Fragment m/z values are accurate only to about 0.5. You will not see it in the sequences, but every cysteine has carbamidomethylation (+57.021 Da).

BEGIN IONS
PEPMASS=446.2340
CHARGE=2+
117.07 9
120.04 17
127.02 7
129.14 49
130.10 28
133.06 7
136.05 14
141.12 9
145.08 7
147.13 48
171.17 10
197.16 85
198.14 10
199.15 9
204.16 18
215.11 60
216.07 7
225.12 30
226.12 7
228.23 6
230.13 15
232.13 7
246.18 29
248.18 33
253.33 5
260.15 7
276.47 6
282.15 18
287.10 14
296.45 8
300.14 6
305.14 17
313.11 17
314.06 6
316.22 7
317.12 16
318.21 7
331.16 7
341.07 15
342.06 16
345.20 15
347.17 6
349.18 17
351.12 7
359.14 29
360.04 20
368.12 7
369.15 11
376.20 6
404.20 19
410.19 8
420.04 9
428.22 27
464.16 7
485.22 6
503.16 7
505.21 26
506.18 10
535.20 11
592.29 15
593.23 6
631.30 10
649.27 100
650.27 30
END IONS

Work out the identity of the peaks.
y1-H2O 129.14; y1 147.13; a2 215.11; b2-H2O 225.12; y2-H2O 228.23; y2 246.18; b3-H2O 282.15; b3 300.14; y3 345.20; b4-H2O 369.15; y4 505.21; y4 M+1 506.18; y5 592.29; y5 M+1 593.23; y6-H2O 631.30; y6 649.27; y6 M+1 650.27

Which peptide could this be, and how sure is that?
ELGSCVVK (confident, 99%)

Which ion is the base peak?
Ion y6 is the peak at m/z 649.27: the last 6 residues (GSCVVK), charge 1+.

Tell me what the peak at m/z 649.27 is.
At m/z 649.27 the ion is y6, which denotes the last 6 residues (GSCVVK), charge 1+.

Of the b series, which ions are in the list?
b3.